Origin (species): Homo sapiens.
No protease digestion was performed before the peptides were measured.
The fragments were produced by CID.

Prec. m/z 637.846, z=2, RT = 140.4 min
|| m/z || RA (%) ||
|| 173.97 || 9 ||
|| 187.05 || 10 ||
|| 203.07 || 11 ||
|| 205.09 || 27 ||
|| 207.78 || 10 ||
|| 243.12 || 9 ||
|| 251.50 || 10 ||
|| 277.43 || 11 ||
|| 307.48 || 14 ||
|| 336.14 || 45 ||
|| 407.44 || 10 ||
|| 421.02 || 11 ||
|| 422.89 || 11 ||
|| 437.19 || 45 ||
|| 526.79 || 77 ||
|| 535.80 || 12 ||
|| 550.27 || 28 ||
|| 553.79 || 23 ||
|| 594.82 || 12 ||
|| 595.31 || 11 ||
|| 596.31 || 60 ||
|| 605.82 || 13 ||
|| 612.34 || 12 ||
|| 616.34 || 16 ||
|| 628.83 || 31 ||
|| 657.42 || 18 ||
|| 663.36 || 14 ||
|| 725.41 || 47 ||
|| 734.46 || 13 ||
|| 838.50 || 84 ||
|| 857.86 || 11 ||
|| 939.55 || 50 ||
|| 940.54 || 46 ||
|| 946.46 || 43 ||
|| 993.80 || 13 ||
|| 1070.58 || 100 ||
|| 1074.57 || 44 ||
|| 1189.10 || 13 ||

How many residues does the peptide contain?
The peptide is 11 residues long.

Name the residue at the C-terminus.
W = tryptophan.

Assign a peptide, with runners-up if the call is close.
1. SIKGPELLTMW: 99%

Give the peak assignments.
205.09 (y1+) | 336.14 (y2+) | 437.19 (y3+) | 526.79 (b10-H2O++) | 535.80 (b10++) | 550.27 (y4+) | 595.31 (b6-NH3+) | 612.34 (b6+) | 628.83 (precursor-H2O++) | 663.36 (y5+) | 725.41 (b7+) | 838.50 (b8+) | 939.55 (b9+) | 946.46 (y8+) | 1070.58 (b10+) | 1074.57 (y9+)

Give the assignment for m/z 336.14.
m/z 336.14 is due to y2+, that is, the last 2 residues (MW), charge 1+.

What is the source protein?
Transitional endoplasmic reticulum ATPase (VCP, P55072), residues 541 to 551.